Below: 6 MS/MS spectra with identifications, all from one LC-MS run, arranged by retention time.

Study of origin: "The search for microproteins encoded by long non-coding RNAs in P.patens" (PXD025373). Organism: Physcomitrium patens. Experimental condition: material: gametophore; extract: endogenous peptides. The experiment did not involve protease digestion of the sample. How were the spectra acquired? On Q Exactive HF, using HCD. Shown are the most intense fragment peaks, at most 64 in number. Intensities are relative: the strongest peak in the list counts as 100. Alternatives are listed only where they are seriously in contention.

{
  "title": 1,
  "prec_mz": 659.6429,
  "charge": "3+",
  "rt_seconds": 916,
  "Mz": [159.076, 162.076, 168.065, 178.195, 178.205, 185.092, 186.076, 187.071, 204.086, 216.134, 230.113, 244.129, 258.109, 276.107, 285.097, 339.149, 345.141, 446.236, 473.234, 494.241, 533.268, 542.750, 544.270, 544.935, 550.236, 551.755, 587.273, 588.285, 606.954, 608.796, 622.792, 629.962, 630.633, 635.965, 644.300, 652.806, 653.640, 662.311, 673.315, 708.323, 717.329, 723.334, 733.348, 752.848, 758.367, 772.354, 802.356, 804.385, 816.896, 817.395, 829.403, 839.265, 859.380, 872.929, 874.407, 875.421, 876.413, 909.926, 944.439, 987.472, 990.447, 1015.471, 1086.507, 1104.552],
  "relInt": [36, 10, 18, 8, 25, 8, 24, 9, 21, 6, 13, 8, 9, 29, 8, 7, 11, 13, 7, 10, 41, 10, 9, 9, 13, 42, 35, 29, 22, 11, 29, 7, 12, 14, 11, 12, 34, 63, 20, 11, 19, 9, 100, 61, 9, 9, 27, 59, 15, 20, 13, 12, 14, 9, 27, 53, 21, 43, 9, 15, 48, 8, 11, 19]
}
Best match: SAADKAEEGKDAAAESAREA
Posterior probability: 0.99
Monoisotopic mass: 1975.9083 Da; Precursor mass error: -0.7 ppm; Explained intensity: 75%; Cleavages seen: 17 of 19
Fragment matches:
159.076 b2
187.071 internal-AD
216.134 internal-DK-CO
230.113 b3
244.129 internal-DK
258.109 internal-AAD
345.141 b4
446.236 y4
473.234 b5
494.241 b10²⁺
533.268 y5
542.750 b11-H2O²⁺
544.270 b6
551.755 b11²⁺
587.273 b12²⁺
588.285 y12²⁺
606.954 y18³⁺
622.792 b13²⁺
630.633 y19³⁺
644.300 y6-H2O
652.806 y13²⁺
653.640 prec-H2O³⁺
662.311 y6
673.315 b7
708.323 y14-H2O²⁺
717.329 y14²⁺
733.348 y7
752.848 y15²⁺
802.356 b8
804.385 y8
816.896 y16²⁺
817.395 y16²⁺ isotope
859.380 b9
874.407 y17²⁺
875.421 y9
909.926 y18²⁺
944.439 b19²⁺
987.472 b10
990.447 y10

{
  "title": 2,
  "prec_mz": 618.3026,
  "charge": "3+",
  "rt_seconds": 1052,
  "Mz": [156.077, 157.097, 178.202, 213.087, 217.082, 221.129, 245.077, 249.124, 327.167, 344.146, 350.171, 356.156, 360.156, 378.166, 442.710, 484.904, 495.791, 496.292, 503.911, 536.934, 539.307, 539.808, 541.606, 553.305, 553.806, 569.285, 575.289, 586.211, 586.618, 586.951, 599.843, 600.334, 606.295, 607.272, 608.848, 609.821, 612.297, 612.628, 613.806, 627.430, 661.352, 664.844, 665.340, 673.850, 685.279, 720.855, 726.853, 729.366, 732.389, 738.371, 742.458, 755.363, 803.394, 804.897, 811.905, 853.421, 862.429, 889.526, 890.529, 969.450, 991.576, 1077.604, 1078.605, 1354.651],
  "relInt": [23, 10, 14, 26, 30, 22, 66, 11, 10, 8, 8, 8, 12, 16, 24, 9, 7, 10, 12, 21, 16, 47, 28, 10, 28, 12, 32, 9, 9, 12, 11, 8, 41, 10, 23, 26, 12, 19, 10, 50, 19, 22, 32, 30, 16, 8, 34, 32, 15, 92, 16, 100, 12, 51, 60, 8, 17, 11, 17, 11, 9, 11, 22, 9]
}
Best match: [+42.0106]-STFEQTKEQAGKKAEE
Posterior probability: 0.99
Monoisotopic mass: 1851.8850 Da; Precursor mass error: +0.5 ppm; Explained intensity: 37%; Cleavages seen: 8 of 15
Fragment matches:
213.087 b2-H2O
350.171 a3
360.156 b3-H2O
378.166 b3
541.606 y14³⁺
575.289 y15³⁺
609.821 y11²⁺
612.297 prec-H2O³⁺
612.628 prec-NH3³⁺
661.352 y6
664.844 y12-H2O²⁺
665.340 y12-NH3²⁺
673.850 y12²⁺
729.366 y13-H2O²⁺
732.389 y7
738.371 y13²⁺
803.394 y14-NH3²⁺
811.905 y14²⁺
853.421 b15²⁺
862.429 y15²⁺
Likely interfering peptide: DEVGPEVKDAKVDDAEH/3 at m/z 618.29, with y1 156.077, b2 245.077, b3 344.146, y3 356.156, y5 586.211, y6 685.279, b9 969.450

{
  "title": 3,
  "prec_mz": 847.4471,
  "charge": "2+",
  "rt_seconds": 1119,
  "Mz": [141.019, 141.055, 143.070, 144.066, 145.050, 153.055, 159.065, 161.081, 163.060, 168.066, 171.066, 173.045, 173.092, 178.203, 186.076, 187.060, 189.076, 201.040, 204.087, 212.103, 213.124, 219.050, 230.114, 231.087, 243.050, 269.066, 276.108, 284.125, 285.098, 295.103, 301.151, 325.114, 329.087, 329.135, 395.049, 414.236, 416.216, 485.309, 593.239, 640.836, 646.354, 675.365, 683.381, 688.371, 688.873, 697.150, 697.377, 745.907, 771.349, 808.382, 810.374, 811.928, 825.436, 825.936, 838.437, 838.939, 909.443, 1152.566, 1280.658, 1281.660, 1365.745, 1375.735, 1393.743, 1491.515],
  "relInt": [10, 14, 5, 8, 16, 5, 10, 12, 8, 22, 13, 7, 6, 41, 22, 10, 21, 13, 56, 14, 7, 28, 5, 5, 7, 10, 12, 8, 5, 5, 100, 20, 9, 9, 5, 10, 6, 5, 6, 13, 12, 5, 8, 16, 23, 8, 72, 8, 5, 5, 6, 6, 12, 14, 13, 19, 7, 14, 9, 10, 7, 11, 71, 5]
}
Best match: TPPNREDVKDKIPNA
Posterior probability: 0.90
Monoisotopic mass: 1692.8795 Da; Precursor mass error: +0.1 ppm; Explained intensity: 46%; Cleavages seen: 6 of 14
Fragment matches:
212.103 internal-PN
284.125 y3-NH3
301.151 y3
414.236 y4
485.309 internal-KDKI
640.836 b11²⁺
688.371 b12-H2O²⁺
688.873 b12-H2O²⁺ isotope
697.377 b12²⁺
745.907 b13²⁺
810.374 b7
838.437 prec-H2O²⁺
838.939 prec-NH3²⁺
909.443 b8
1152.566 b10
1280.658 b11
1281.660 b11 isotope
1365.745 a12
1375.735 b12-H2O
1393.743 b12

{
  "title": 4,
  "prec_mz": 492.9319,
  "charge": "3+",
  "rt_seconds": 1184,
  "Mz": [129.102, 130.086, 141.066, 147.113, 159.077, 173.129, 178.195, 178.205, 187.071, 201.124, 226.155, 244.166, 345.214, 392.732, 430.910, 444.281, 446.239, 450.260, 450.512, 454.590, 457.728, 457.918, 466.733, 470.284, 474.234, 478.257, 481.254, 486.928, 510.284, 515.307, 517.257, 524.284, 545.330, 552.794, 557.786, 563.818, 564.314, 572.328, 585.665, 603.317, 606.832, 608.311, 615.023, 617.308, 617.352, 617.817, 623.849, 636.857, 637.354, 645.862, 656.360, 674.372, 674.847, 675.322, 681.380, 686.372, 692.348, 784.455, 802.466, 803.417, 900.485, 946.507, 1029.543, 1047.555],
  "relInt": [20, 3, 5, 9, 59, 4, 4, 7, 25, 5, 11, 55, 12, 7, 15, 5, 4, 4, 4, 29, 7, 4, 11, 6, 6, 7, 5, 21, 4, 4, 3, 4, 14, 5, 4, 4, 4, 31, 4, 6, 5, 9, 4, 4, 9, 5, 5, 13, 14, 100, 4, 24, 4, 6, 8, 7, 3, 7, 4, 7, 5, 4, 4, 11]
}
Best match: DAFNRAKETVTPK
Posterior probability: 0.99
Monoisotopic mass: 1475.7732 Da; Precursor mass error: +0.4 ppm; Explained intensity: 80%; Cleavages seen: 11 of 12
Fragment matches:
129.102 y1-H2O
130.086 y1-NH3
147.113 y1
159.077 a2
173.129 internal-TV-CO
187.071 b2
201.124 internal-TV
226.155 y2-H2O
244.166 y2
345.214 y3
392.732 y7-H2O²⁺
430.910 y11³⁺
444.281 y4
454.590 y12³⁺
457.728 b8-H2O²⁺
466.733 b8²⁺
470.284 internal-NRAK
486.928 prec-H2O³⁺
515.307 y9²⁺
517.257 b9²⁺
545.330 y5
557.786 b10-H2O²⁺
563.818 y10-NH3²⁺
564.314 y10-NH3²⁺ isotope
572.328 y10²⁺
608.311 b11-H2O²⁺
636.857 y11-H2O²⁺
637.354 y11-NH3²⁺
645.862 y11²⁺
656.360 y6-H2O
674.372 y6
675.322 b6
681.380 y12²⁺
784.455 y7-H2O
802.466 y7
803.417 b7

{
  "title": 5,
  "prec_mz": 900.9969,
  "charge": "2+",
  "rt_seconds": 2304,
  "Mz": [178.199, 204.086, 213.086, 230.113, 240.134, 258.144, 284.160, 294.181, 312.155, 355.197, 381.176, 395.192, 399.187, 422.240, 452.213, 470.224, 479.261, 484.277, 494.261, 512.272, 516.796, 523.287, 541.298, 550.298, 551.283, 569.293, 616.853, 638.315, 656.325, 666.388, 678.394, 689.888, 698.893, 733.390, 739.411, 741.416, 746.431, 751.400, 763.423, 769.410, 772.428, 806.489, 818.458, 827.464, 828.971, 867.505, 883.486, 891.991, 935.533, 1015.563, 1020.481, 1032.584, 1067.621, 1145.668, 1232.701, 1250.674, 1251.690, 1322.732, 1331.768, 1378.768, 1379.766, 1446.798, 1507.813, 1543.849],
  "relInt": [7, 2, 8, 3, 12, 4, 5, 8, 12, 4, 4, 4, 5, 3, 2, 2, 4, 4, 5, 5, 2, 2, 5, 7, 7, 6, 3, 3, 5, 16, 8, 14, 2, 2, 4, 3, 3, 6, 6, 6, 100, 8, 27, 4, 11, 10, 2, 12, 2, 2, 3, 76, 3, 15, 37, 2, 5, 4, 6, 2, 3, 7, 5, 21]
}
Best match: GSLPDVSLPEKKAGQKF
Posterior probability: 0.99
Monoisotopic mass: 1799.9781 Da; Precursor mass error: +0.6 ppm; Explained intensity: 85%; Cleavages seen: 15 of 16
Fragment matches:
213.086 internal-PD
240.134 b3-H2O
258.144 b3
294.181 y2
312.155 internal-PDV
355.197 b4
399.187 internal-PDVS
422.240 y3
452.213 b5-H2O
470.224 b5
479.261 y4
512.272 internal-PDVSL
516.796 y9²⁺
541.298 a6
550.298 y5
551.283 b6-H2O
569.293 b6
616.853 y11²⁺
638.315 b7-H2O
656.325 b7
666.388 y12²⁺
678.394 y6
741.416 a8
751.400 b8-H2O
763.423 y14-H2O²⁺
769.410 b8
772.428 y14²⁺
806.489 y7
818.458 b16²⁺
828.971 y15²⁺
891.991 prec-H2O²⁺
935.533 y8
1015.563 y9-NH3
1032.584 y9
1145.668 y10
1232.701 y11
1251.690 b12
1322.732 b13
1331.768 y12
1379.766 b14
1446.798 y13
1507.813 b15
1543.849 y14

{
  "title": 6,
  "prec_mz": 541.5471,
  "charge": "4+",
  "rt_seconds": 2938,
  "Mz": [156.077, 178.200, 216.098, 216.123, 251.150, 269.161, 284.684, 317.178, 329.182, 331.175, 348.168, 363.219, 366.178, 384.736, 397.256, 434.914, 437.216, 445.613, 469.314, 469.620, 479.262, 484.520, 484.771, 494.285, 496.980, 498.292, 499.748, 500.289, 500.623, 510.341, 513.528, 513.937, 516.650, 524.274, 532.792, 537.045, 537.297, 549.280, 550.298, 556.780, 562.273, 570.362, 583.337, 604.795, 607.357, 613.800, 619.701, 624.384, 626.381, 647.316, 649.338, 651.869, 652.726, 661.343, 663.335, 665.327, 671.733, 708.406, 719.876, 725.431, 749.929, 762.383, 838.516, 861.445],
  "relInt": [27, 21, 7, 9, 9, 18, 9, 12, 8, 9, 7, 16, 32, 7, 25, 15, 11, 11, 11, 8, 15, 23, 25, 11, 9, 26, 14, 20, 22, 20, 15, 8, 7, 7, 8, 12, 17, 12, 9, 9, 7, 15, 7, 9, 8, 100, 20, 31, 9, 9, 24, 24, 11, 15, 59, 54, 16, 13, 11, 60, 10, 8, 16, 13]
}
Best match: LDHLADPVHNNVLTNLKIH
Posterior probability: 0.99
Monoisotopic mass: 2162.1596 Da; Precursor mass error: -0.2 ppm; Explained intensity: 74%; Cleavages seen: 17 of 18
Fragment matches:
156.077 y1
216.098 internal-TN
251.150 y2-H2O
269.161 y2
329.182 internal-LTN
348.168 b3-H2O
363.219 y6²⁺
366.178 b3
397.256 y3
434.914 y11³⁺
437.216 internal-DHLA
469.314 internal-NLKI
479.262 b4
484.520 y17⁴⁺
484.771 y17⁴⁺ isotope
500.289 y13³⁺
500.623 y13³⁺ isotope
510.341 y4
513.937 b14³⁺
537.045 prec-H2O⁴⁺
537.297 prec-NH3⁴⁺
550.298 b5
556.780 b10²⁺
562.273 internal-PVHNN
583.337 y10²⁺
604.795 b11-H2O²⁺
607.357 y5-NH3
613.800 b11²⁺
624.384 y5
647.316 b6-H2O
651.869 y11²⁺
661.343 internal-PVHNNV
663.335 b12²⁺
665.327 b6
708.406 y6-NH3
719.876 b13²⁺
725.431 y6
749.929 y13²⁺
762.383 b7
838.516 y7
861.445 b8